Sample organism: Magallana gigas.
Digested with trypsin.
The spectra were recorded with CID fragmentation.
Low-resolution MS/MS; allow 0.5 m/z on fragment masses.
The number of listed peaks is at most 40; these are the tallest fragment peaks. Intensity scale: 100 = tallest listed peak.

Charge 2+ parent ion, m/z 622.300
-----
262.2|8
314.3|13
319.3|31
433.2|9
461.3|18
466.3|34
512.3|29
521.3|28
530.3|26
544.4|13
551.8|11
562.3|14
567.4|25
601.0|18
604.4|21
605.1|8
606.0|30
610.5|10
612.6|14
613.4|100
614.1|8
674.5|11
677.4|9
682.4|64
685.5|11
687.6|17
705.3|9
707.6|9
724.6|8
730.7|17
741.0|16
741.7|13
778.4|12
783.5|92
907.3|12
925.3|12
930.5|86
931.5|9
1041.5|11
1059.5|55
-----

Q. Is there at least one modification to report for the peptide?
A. No.

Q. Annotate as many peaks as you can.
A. y2 +SR 262.2; y3 +G 319.3; y4 +F 466.3; y5 +T 567.4; y6 +D 682.4; y7 +T 783.5; y8 +F 930.5; y9 +E 1059.5; y9++ 530.3; b3 +LAE 314.3; b4 +F 461.3; b5 +T 562.3; b6 +D 677.4; b7 +T 778.4; b5-H2O 544.4; a4 433.2; y9-H2O or a10 1041.5; precursor-H2O++ 613.4; y8 iso1 931.5

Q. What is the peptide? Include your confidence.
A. LAEFTDTFGSR (99%)

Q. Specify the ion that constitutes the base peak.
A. The ion precursor-H2O++ gives the peak at m/z 613.4; it corresponds to the whole peptide after loss of water.

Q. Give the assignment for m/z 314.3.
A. The peak at m/z 314.3 is b3: the first 3 residues (LAE), charge 1+.